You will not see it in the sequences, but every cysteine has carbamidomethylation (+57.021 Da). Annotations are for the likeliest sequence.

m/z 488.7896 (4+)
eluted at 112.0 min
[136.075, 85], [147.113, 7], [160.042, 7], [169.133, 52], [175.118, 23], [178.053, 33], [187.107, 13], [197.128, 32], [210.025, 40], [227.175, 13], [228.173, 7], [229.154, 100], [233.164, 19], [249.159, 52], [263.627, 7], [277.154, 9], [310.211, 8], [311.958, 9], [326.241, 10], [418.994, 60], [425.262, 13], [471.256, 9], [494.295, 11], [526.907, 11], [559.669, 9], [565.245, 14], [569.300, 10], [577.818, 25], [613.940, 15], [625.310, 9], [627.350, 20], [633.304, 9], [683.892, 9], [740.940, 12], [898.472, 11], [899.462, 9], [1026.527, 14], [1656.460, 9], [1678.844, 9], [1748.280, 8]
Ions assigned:
136.075 imm Y
175.118 y1+
249.159 a2+
277.154 b2+
310.211 PVL internal
326.241 VLL internal
425.262 y3+
471.256 VKQD internal
569.300 y10-NH3++
577.818 y10++
627.350 y11++
683.892 y12++
898.472 y8+
1026.527 y9+
Best hit: LYPVLLVKQDGSTIHIR [very high]
PTMs: none
Formula: C90H150N24O24
Calculated monoisotopic mass: 1951.1255 Da
Precursor error: +1.9 ppm
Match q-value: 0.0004
Neutral mass: 1951.129 Da
Order not fixed by the main ion series: L1-Y2, P3-L5, D10-I14, H15-I16

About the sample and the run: Species in the dataset: Homo sapiens and Mus musculus. The enzyme used for digestion was trypsin. Spectra were acquired on Q Exactive.